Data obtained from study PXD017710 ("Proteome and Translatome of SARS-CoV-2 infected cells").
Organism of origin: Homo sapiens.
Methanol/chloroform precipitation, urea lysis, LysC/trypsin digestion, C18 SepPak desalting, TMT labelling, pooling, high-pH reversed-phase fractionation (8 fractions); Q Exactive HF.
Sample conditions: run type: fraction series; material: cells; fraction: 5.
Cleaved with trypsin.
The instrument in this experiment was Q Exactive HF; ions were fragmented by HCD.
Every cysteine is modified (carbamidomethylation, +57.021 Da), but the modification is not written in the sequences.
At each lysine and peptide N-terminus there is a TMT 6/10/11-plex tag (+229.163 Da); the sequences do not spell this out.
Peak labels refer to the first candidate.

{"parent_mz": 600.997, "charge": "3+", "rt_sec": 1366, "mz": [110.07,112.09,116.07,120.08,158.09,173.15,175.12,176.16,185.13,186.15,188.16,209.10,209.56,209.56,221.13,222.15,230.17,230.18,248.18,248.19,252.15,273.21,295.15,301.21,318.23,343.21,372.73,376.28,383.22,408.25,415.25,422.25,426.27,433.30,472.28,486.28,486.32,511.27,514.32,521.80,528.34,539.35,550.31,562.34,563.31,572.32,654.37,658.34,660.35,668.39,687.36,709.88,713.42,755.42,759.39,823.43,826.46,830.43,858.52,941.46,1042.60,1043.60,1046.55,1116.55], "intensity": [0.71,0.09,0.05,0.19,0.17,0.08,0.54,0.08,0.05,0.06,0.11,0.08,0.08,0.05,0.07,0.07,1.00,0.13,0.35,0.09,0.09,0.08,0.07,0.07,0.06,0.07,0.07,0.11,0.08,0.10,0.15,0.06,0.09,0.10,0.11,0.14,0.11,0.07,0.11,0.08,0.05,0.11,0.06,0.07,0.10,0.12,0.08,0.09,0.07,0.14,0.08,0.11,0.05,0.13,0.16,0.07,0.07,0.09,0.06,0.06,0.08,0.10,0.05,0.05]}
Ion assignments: 110.07 imm H, 112.09 imm R-NH3, 120.08 imm F, 158.09 y1-NH3, 175.12 y1, 209.10 internal-AH, 222.15 b2(2+), 230.17 whole tag, 295.15 y2-NH3, 343.21 b4(2+), 383.22 y3, 422.25 b6(2+), 426.27 b2-NH3, 486.28 b7(2+), 511.27 y4, 521.80 b8(2+), 539.35 b3-NH3, 563.31 b9-H2O(2+), 572.32 b9(2+), 658.34 y5, 668.39 b4-NH3, 709.88 b11(2+), 755.42 b5-NH3, 759.39 y6, 826.46 b6-NH3, 830.43 y7, 941.46 y8-NH3, 1116.55 y10
Putative peptide: GRLESAQATFQAHR, firm, 99%
Molecular formula: C74[13C]4H126N25[15N]O23
Intensity explained: 60%
Bonds covered: 9 of 13
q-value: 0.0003
Source protein: Arfaptin-2 (ARFIP2, P53365)
Location: 256-269
Observed mass: 1799.969 Da
Stretches of unproven order: G1-R2, L3-E4, S5-A6, A12-H13